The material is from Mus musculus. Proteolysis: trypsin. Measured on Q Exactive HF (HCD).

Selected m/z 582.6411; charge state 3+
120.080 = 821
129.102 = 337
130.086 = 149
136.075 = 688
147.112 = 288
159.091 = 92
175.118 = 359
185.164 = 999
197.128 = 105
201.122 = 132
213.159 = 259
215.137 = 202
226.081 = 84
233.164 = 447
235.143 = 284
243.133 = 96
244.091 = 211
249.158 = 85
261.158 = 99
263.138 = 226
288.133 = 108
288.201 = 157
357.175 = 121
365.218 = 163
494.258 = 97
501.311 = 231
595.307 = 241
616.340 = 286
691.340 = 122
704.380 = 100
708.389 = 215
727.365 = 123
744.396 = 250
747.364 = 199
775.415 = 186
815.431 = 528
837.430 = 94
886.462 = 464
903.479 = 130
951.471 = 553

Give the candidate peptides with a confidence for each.
VYLEQNLAAQDNVLR, very strong

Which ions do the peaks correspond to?
m/z 136.075: imm(Y)
m/z 175.118: y1
m/z 235.143: a2
m/z 263.138: b2
m/z 288.201: y2
m/z 501.311: y4
m/z 616.340: y5
m/z 727.365: y6-NH3
m/z 744.396: y6
m/z 747.364: b6
m/z 815.431: y7
m/z 886.462: y8

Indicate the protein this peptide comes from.
Tyrosine-protein phosphatase non-receptor type 23 (Ptpn23, Q6PB44), residues 616 to 630.